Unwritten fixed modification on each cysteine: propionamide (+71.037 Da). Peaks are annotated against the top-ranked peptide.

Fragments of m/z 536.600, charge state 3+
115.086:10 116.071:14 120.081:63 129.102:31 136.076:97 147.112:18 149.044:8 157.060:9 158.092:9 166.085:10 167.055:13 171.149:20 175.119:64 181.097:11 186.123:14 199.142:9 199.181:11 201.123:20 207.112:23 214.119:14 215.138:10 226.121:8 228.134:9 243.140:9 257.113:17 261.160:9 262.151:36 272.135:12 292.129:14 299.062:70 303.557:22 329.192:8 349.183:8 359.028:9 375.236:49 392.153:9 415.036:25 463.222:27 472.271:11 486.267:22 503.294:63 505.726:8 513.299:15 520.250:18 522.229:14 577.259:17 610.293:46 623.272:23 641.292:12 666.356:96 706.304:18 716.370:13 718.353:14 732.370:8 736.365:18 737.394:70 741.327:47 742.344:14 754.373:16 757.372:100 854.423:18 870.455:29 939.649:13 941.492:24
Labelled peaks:
- y1, 175.119
- y2, 262.151
- y3, 349.183
- y4, 463.222
- y5, 610.293
- y6, 741.327
- y7, 854.423
- b6, 641.292
- b7, 754.373
- y1-NH3, 158.092
- b5-H2O, 522.229
- b6-H2O, 623.272
- b7-H2O, 736.365
- immonium F, 120.081
Peptide call: THDSVTILMFNSSR (very high)
Modifications: none
Monoisotopic mass: 1606.7773 Da
Bonds covered: 8 of 13
Protein's organism: Bos taurus
Probably mixed in: KLEAAEDIAYQLSR, 3+, precursor 536.29. Ions: y3 375.236, y4 503.294, b5 513.299, y5 666.356, y6 737.394, b7 757.372, b8 870.455, b9 941.492

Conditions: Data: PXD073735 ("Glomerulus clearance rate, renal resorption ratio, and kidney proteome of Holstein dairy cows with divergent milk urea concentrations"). Sampled organism(s): Bos taurus. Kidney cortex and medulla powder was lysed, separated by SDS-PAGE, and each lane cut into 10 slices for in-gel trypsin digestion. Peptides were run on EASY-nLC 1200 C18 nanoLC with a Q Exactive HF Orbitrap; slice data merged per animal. Conditions of this sample: strain: German Holstein; material: kidney cortex and medulla; medium: total mixed ration, 15% crude protein. The sample was digested using trypsin. Run on Q Exactive HF.